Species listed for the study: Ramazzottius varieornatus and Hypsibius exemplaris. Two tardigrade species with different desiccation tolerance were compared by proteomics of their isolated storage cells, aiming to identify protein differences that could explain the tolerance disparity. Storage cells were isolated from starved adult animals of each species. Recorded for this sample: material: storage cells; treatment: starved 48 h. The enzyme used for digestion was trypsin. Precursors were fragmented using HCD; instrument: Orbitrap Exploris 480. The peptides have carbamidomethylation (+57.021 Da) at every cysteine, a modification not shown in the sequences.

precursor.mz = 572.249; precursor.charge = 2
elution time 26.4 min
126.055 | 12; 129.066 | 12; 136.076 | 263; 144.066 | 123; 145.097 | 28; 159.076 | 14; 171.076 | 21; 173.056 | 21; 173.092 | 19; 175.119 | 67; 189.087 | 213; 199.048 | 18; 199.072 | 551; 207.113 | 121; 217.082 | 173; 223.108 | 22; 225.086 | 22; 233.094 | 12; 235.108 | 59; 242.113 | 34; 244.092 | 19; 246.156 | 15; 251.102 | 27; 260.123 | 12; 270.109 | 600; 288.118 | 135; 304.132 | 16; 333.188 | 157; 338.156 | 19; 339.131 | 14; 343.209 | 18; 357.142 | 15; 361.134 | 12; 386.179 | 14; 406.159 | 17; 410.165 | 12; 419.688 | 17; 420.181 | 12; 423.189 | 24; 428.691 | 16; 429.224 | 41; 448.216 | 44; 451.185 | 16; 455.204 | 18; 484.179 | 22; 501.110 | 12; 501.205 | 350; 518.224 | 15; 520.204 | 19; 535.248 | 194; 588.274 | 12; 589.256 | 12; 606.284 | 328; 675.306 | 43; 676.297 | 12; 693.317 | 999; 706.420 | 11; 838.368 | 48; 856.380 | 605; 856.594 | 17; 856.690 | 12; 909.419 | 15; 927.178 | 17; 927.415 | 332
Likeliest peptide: DTAYSASDSAR - 99%
Modified residues: none
Calculated monoisotopic mass: 1142.4840 Da
Intensity explained: 85%
Bonds covered: 9 of 10
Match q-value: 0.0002
From protein: LEA9 (RvY_18030-1, A0A1D1W4A6)
Observed mass: 1142.483 Da
Fragment assignments: immonium Y (136.076); internal TA-28 (145.097); internal SA (159.076); internal TA (173.092); y1 (175.119); a2 (189.087); b2-18 (199.072); internal AY-28 (207.113); b2 (217.082); internal YS-28 (223.108); internal YS-18 (233.094); internal AY (235.108); y2 (246.156); internal YS (251.102); a3 (260.123); b3-18 (270.109); b3 (288.118); y3 (333.188); y7-18^2 (338.156); internal SASD (361.134); y8-18^2 (419.688); y8-17^2 (420.181); a4 (423.189); y8^2 (428.691); y4 (448.216); b4 (451.185); y9-18^2 (455.204); y5-17 (518.224); b5-18 (520.204); y5 (535.248); y6-18 (588.274); y6-17 (589.256); y6 (606.284); y7-18 (675.306); y7 (693.317); y8-18 (838.368); y8 (856.380); y9 (927.415)